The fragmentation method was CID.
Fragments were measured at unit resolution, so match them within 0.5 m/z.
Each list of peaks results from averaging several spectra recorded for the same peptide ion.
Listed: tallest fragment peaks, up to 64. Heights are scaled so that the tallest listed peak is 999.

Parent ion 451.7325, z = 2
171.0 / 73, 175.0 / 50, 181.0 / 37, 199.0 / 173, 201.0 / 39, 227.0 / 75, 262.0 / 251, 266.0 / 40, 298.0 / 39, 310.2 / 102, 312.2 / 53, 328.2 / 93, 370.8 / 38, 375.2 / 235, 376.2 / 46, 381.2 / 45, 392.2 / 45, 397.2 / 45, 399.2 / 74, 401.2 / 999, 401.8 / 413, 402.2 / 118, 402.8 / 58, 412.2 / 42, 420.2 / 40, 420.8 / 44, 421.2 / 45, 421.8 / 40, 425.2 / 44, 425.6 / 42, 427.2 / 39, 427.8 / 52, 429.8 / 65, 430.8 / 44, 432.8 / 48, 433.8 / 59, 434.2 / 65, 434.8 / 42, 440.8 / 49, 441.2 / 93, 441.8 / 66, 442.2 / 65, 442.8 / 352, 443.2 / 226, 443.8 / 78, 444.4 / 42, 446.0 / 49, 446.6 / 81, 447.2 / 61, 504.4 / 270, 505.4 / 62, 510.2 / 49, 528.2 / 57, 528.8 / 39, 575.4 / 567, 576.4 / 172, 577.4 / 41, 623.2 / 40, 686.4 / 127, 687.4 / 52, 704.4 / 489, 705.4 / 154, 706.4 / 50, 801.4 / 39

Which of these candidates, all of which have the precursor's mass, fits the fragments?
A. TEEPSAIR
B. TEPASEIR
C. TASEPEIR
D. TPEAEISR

D fits best. Count of matched b and y ions: 4 for A, 7 for B, 3 for C and 12 for D.

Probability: 0.99
What each peak is: 401.2 y7²⁺ | 575.4 y5 | 704.4 y6 | 442.8 precursor-H2O²⁺ | 504.4 y4 | 262.0 y2 | 375.2 y3 | 199.0 b2 | 576.4 y5 13C | 705.4 y6 13C | 686.4 y6-H2O | 310.2 b3-H2O | 328.2 b3 | 399.2 b4 | 505.4 y4 13C | 528.2 b5 | 175.0 y1 | 510.2 b5-H2O | 376.2 y3 13C | 381.2 b4-H2O | 801.4 y7